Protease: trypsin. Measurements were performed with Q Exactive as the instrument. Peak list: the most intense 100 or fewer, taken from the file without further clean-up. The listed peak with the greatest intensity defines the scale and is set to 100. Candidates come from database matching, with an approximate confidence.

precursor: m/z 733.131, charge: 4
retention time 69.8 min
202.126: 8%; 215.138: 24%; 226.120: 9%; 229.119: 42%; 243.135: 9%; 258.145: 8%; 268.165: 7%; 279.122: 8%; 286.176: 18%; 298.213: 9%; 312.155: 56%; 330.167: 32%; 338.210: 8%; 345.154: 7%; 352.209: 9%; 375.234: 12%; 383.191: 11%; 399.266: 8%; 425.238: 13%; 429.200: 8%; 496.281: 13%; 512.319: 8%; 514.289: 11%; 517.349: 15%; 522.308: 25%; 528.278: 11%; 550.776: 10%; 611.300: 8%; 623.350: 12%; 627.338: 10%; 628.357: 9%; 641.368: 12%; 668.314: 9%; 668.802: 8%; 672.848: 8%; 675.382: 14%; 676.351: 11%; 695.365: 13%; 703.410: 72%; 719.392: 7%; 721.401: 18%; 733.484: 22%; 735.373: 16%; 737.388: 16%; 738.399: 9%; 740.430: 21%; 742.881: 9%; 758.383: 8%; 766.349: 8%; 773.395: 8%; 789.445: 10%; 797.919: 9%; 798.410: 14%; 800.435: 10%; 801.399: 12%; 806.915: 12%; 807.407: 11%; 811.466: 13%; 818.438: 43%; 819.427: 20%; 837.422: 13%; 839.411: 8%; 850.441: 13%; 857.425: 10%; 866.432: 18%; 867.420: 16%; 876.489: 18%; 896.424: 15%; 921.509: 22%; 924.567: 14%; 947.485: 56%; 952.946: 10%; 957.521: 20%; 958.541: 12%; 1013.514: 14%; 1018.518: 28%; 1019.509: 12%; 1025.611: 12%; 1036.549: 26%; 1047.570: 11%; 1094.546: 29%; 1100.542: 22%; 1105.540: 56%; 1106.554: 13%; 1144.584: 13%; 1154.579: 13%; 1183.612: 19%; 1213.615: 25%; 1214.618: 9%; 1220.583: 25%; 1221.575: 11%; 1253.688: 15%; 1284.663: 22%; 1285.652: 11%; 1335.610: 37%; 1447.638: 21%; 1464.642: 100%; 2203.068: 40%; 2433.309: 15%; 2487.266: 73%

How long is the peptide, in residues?
27 residues.

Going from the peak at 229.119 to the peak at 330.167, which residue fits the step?
The gap equals 101.048 and corresponds to threonine (T), which has a residue mass of 101.048.

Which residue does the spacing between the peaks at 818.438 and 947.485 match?
For a gap of 129.047, the match is glutamate (E), with residue mass 129.043.

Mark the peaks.
517.349: y_4
703.410: y_6
352.209: y_6^2
818.438: y_7
947.485: y_8
1018.518: y_9
1105.540: y_10
1220.583: y_11
1335.610: y_12
668.314: y_12^2
1464.642: y_13
896.424: y_16^2
952.946: y_17^2
735.373: y_20^3
2487.266: y_23
229.119: b_2
330.167: b_3
514.289: b_5
1025.611: b_10
399.266: y_3-17
800.435: y_7-18
801.399: y_7-17
1447.638: y_13-17
312.155: b_3-18
425.238: b_4-18
496.281: b_5-18
675.382: b_13-17^2
789.445: b_15-17^2
215.138: int IT
268.165: int TIA-18
286.176: int TIA
298.213: int IAL

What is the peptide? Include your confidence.
DITIALVGNKLDLVEDDSAEDGETLRK - secure, 99%

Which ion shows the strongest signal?
m/z: 1464.642 | Ion: y_13 | Description: the last 13 residues (EDDSAEDGETLRK), charge 1+